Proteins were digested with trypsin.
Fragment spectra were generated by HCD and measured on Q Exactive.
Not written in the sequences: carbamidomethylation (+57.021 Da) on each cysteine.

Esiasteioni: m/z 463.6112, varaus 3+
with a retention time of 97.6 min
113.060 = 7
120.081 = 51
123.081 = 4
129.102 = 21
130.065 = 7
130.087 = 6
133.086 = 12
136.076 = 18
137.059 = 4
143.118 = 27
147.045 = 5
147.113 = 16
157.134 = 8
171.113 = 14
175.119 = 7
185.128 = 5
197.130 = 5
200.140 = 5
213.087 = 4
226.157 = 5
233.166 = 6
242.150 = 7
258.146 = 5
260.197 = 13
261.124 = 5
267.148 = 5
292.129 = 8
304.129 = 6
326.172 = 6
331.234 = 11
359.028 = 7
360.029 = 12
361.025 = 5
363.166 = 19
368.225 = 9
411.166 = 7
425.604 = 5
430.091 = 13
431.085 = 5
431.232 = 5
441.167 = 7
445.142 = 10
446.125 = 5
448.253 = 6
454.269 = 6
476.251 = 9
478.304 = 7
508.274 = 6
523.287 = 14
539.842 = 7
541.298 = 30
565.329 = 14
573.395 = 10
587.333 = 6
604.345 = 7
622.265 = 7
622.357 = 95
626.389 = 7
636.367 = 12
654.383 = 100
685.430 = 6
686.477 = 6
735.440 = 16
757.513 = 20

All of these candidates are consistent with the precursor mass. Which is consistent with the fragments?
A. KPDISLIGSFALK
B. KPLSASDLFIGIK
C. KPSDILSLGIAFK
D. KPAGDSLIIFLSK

Chosen: A (KPDISLIGSFALK). How many b and y ions does each candidate match? 12 for A, 3 for B, 7 for C and 2 for D.

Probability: 0.99
Peak identities:
- y1, 147.11
- y2, 260.20
- y3, 331.23
- y4, 478.30
- y5, 565.33
- y6, 622.36
- y7, 735.44
- y7++, 368.23
- b2, 226.16
- b4, 454.27
- b5, 541.30
- b6, 654.38
- y1-H2O, 129.10
- y1-NH3, 130.09
- y6-H2O, 604.35
- b5-H2O, 523.29
- b6-H2O, 636.37
- a6, 626.39
- int IG-CO, 143.12
- int AL-CO, 157.13
- int IG, 171.11
- int AL, 185.13
- int PD, 213.09
- int IGS, 258.15
- int GSF, 292.13
- int PDI, 326.17
- int GSFA, 363.17
- immonium F, 120.08